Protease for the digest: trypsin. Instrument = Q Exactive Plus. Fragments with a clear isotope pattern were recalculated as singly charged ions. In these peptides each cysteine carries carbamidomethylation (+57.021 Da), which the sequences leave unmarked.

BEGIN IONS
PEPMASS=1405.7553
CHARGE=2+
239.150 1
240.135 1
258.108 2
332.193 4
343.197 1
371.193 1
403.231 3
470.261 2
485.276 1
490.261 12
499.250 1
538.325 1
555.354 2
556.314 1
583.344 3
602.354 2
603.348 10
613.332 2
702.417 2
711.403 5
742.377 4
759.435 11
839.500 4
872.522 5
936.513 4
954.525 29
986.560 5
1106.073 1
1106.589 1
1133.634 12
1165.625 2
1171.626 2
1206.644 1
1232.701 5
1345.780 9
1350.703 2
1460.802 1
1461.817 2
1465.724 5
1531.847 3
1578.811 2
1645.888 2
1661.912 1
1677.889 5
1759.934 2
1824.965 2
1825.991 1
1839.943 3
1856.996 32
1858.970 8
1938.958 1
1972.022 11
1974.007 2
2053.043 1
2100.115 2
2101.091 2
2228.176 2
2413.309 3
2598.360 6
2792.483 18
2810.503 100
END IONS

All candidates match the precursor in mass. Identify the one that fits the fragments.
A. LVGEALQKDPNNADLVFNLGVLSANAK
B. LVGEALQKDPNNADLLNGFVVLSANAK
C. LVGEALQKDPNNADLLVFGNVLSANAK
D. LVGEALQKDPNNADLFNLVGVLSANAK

Candidate A: LVGEALQKDPNNADLVFNLGVLSANAK. b and y ions that find a matching peak: 32 for A, 26 for B, 26 for C and 28 for D.

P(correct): 0.99
Assignments:
mz,ion
332.19,y3
403.23,y4
490.26,y5
603.35,y6
702.42,y7
759.44,y8
872.52,y9
986.56,y10
1133.63,y11
1232.70,y12
1345.78,y13
1460.80,y14
1531.85,y15
1645.89,y16
1759.93,y17
1857.00,y18
1972.02,y19
2100.12,y20
2228.18,y21
1206.64,y23++
2598.36,y25
470.26,b5
583.34,b6
711.40,b7
839.50,b8
954.53,b9
1165.63,b11
1350.70,b13
1465.72,b14
1578.81,b15
1677.89,b16
1824.97,b17
1839.94,y18-NH3
1106.07,y21-NH3++
936.51,b9-H2O
555.35,a6
2810.50,precursor
258.11,int(GEA)
371.19,int(GEAL)
485.28,int(LQKD)
1461.82,y14 isotope